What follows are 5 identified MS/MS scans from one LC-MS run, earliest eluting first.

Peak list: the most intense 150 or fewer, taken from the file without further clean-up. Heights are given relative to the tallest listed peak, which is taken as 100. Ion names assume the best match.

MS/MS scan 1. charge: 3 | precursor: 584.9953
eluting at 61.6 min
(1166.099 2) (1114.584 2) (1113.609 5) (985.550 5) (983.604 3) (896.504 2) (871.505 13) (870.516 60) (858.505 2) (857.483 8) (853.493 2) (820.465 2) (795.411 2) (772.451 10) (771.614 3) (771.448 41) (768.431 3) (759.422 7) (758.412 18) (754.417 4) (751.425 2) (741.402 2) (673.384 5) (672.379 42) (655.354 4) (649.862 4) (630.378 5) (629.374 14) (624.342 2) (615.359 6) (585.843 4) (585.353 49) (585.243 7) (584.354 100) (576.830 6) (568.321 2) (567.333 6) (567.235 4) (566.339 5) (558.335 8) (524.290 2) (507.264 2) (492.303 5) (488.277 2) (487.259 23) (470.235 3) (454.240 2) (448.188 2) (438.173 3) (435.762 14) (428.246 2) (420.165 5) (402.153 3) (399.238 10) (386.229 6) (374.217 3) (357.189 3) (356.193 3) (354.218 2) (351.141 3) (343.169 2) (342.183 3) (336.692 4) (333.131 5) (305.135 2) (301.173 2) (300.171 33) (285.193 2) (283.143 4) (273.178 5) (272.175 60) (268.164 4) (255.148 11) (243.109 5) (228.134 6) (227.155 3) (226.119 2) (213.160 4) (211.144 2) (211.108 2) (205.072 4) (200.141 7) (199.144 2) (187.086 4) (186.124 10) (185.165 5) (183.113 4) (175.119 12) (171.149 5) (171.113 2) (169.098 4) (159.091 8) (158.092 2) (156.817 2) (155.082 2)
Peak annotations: y1-NH3 = 158.09 | y1 = 175.12 | a2 = 200.14 | b2-NH3 = 211.11 | b2 = 228.13 | b3 = 356.19 | y3-NH3 = 357.19 | y3 = 374.22 | y5 = 558.34 | y6 = 629.37 | y6 13C = 630.38 | y11^2+ = 649.86 | b13^2+ = 754.42 | y7 = 758.41 | y7 13C = 759.42 | b6 = 768.43 | y8 = 857.48 | b7 = 896.50 | y9 = 985.55 | y10 = 1113.61
Assignment: INQVK(cam)QQVEAALQAR
Reliability: 0.90
Next best: nothing close
Bond coverage: 12 of 14
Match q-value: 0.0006

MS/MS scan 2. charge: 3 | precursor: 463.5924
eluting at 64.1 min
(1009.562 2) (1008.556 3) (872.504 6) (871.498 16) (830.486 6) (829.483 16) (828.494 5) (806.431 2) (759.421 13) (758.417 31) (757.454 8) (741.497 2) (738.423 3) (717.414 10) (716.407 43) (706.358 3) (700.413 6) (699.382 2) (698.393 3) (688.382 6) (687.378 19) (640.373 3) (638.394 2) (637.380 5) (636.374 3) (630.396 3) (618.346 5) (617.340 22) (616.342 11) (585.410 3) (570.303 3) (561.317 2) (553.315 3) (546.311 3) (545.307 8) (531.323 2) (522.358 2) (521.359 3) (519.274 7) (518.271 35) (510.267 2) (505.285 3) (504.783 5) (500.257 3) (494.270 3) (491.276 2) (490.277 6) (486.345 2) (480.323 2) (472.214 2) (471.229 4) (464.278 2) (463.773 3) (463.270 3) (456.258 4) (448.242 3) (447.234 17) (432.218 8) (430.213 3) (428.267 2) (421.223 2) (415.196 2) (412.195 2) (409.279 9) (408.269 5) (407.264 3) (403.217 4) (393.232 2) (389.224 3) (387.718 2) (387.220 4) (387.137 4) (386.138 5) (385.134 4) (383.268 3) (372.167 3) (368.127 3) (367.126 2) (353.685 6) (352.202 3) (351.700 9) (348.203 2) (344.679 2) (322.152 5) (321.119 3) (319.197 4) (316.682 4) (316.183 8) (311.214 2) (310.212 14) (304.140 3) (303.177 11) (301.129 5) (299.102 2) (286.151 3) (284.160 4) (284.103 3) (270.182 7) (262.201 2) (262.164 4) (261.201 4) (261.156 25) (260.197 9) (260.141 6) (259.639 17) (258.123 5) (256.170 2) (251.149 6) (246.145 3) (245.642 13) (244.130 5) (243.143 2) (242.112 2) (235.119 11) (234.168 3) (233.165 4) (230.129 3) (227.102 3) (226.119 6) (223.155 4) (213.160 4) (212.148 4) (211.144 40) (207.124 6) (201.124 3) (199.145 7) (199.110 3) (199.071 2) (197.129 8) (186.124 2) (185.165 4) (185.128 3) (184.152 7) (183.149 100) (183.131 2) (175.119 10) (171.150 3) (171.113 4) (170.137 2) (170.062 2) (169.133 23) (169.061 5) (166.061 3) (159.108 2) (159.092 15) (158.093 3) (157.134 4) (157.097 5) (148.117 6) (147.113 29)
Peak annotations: y1-NH3 = 158.09 | a2 = 169.13 | a2 13C = 170.14 | y1 = 175.12 | b2 = 197.13 | b5^2+ = 259.64 | b5^2+ 13C = 260.14 | b3 = 284.16 | y3-NH3 = 286.15 | y3 = 303.18 | internal-SPH-H2O = 304.14 | b6^2+ = 316.18 | b6^2+ 13C = 316.68 | internal-SPH = 322.15 | internal-PHL = 348.20 | b7^2+ = 351.70 | b7^2+ 13C = 352.20 | b8^2+ = 387.22 | b8^2+ 13C = 387.72 | y4-NH3 = 415.20 | y4 = 432.22 | a5 = 490.28 | b5-H2O = 500.26 | y10^2+ = 504.78 | y10^2+ 13C = 505.29 | b5 = 518.27 | b5 13C = 519.27 | y5 = 545.31 | y5 13C = 546.31 | y11^2+ = 553.32 | internal-PHLAAA = 561.32 | y6 = 616.34 | y7 = 687.38 | y7 13C = 688.38 | y8 = 758.42 | y8 13C = 759.42 | y9 = 871.50 | y9 13C = 872.50 | y10 = 1008.56 | y10 13C = 1009.56
Assignment: PVSPHLAAALEGAR
Reliability: 0.99
Next best: nothing close
Bond coverage: 11 of 13
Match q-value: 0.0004

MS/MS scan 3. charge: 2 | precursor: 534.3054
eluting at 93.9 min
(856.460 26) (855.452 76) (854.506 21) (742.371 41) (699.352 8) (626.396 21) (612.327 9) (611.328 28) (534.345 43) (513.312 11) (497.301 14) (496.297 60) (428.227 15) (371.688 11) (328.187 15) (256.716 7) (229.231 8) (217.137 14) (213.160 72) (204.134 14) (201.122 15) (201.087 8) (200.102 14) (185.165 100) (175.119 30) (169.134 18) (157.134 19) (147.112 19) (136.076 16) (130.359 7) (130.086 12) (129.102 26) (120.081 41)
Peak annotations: y1 = 175.12 | a2 = 185.17 | b2 = 213.16 | y6^2+ = 371.69 | y7^2+ = 428.23 | y4 = 496.30 | y4 13C = 497.30 | y5 = 611.33 | y5 13C = 612.33 | y6 = 742.37 | y7 = 855.45 | y7 13C = 856.46
Assignment: LVLMDHALR
Reliability: 0.99
Next best: nothing close
Bond coverage: 5 of 8
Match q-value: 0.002

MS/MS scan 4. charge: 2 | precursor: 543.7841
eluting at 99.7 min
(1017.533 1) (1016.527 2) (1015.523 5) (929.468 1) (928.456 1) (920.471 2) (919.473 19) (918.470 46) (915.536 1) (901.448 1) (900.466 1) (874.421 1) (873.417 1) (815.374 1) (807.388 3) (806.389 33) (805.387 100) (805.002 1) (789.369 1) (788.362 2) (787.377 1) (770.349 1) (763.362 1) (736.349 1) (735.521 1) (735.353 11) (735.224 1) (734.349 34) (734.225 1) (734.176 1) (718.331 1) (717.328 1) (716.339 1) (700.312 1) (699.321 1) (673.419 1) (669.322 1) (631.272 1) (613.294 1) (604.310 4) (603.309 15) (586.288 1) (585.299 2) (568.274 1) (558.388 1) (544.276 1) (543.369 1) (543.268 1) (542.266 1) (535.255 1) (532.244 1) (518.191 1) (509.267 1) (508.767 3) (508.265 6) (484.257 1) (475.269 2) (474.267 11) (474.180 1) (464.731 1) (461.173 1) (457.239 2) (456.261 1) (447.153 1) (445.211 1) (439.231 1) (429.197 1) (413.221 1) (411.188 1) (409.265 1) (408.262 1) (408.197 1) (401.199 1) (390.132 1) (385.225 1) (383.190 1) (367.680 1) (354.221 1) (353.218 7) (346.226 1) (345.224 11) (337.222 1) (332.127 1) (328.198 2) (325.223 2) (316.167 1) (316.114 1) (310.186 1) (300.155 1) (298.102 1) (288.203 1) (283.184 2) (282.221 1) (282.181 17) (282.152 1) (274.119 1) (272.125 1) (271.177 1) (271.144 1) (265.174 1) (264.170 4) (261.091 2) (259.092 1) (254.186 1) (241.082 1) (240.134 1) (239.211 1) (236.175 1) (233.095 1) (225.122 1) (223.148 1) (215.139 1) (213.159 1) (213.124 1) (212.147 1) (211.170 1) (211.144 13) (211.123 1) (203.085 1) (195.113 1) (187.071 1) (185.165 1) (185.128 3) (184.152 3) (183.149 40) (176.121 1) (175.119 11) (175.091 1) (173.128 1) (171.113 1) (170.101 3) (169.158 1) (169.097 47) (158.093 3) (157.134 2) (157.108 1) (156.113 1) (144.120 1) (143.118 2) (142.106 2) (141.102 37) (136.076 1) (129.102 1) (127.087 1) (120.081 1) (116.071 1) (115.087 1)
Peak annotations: a2 = 141.10 | a2 13C = 142.11 | internal-GL-CO = 143.12 | internal-GL-CO 13C = 144.12 | y1-H2O = 157.11 | internal-IA-CO = 157.13 | y1-NH3 = 158.09 | b2 = 169.10 | b2 13C = 170.10 | internal-GL = 171.11 | internal-AM-CO = 175.09 | y1 = 175.12 | y1 13C = 176.12 | internal-PI-CO = 183.15 | internal-PI-CO 13C = 184.15 | internal-IA = 185.13 | internal-EG = 187.07 | internal-AM = 203.09 | internal-PI = 211.14 | internal-PI 13C = 212.15 | internal-ME-CO = 233.10 | internal-EE-H2O = 241.08 | a3 = 254.19 | internal-EE = 259.09 | internal-ME = 261.09 | b3-H2O = 264.17 | b3-H2O 13C = 265.17 | y2-NH3 = 271.18 | b3 = 282.18 | b3 13C = 283.18 | y2 = 288.20 | internal-EEG-H2O = 298.10 | internal-EGL = 300.16 | internal-EEG = 316.11 | internal-IAM = 316.17 | a4 = 325.22 | y3-NH3 = 328.20 | internal-AME = 332.13 | y3 = 345.22 | y3 13C = 346.23 | b4 = 353.22 | b4 13C = 354.22 | y6^2+ = 367.68 | internal-MEE = 390.13 | internal-PIAM = 413.22 | internal-EEGL = 429.20 | internal-IAME = 445.21 | internal-MEEG = 447.15 | y4-H2O = 456.26 | y4-NH3 = 457.24 | internal-AMEE = 461.17 | y4 = 474.27 | y4 13C = 475.27 | b5 = 484.26 | y9^2+ = 508.27 | y9^2+ 13C = 508.77 | y9^2+ 13C2 = 509.27 | internal-PIAME = 542.27 | y5-H2O = 585.30 | y5-NH3 = 586.29 | y5 = 603.31 | y5 13C = 604.31 | y6-H2O = 716.34 | y6-NH3 = 717.33 | y6-NH3 13C = 718.33 | y6 = 734.35 | y6 13C = 735.35 | y6 13C2 = 736.35 | y7-H2O = 787.38 | y7-NH3 = 788.36 | y7-NH3 13C = 789.37 | y7 = 805.39 | y7 13C = 806.39 | y7 13C2 = 807.39 | y8-H2O = 900.47 | y8-NH3 = 901.45 | y8 = 918.47 | y8 13C = 919.47 | y8 13C2 = 920.47 | y9 = 1015.52 | y9 13C = 1016.53 | y9 13C2 = 1017.53
Assignment: APIAMEEGLR
Reliability: 0.99
Next best: nothing close
Bond coverage: 9 of 9
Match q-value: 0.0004

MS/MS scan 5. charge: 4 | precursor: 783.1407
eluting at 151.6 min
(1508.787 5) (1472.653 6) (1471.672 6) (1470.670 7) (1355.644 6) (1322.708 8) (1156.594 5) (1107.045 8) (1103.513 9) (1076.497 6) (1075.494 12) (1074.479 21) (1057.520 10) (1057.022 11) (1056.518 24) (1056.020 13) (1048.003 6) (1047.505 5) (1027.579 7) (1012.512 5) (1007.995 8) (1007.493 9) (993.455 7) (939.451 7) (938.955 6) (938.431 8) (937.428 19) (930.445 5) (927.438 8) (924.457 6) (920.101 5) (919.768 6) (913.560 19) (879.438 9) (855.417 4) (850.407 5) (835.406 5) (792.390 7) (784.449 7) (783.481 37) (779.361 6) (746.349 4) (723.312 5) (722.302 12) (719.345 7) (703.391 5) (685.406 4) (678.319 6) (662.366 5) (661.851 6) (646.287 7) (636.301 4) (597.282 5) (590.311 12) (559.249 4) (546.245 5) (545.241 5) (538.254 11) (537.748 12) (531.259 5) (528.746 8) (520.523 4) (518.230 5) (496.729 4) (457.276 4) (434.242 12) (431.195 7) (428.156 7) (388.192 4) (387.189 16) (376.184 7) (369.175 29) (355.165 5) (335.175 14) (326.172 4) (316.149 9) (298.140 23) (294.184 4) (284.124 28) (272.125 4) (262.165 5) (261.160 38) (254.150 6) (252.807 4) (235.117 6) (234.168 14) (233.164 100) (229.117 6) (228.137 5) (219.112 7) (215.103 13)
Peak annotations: a2 = 233.16 | a2 13C = 234.17 | b2 = 261.16 | b2 13C = 262.17 | y3 = 335.18 | internal-FIN(deam) = 376.18 | y4 = 434.24 | y10-H2O^2+ = 528.75 | y5-H2O = 531.26 | y10^2+ = 537.75 | y10^2+ 13C = 538.25 | internal-PHGTGF = 597.28 | y6 = 678.32 | y7 = 779.36 | y8 = 850.41 | y18-NH3^2+ = 930.45 | y9 = 937.43 | y9 13C = 938.43 | y18^2+ = 938.96 | y18^2+ 13C = 939.45 | y19^2+ = 1007.49 | y19^2+ 13C = 1008.00 | y20-NH3^2+ = 1047.51 | y20-NH3^2+ 13C = 1048.00 | y20^2+ = 1056.02 | y20^2+ 13C = 1056.52 | y20^2+ 13C2 = 1057.02 | y20^2+ 13C3 = 1057.52 | y10 = 1074.48
Assignment: LFIN(deam)GSWVTPHGTGFIDVIHSATEDVMGK
Reliability: 0.85
Next best: nothing close
Bond coverage: 11 of 28

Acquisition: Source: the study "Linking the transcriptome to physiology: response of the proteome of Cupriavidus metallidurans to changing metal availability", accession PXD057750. The specimen is from Cupriavidus metallidurans CH34. For digestion, trypsin was used. Note that the data were acquired on Orbitrap Exploris 480 with HCD fragmentation.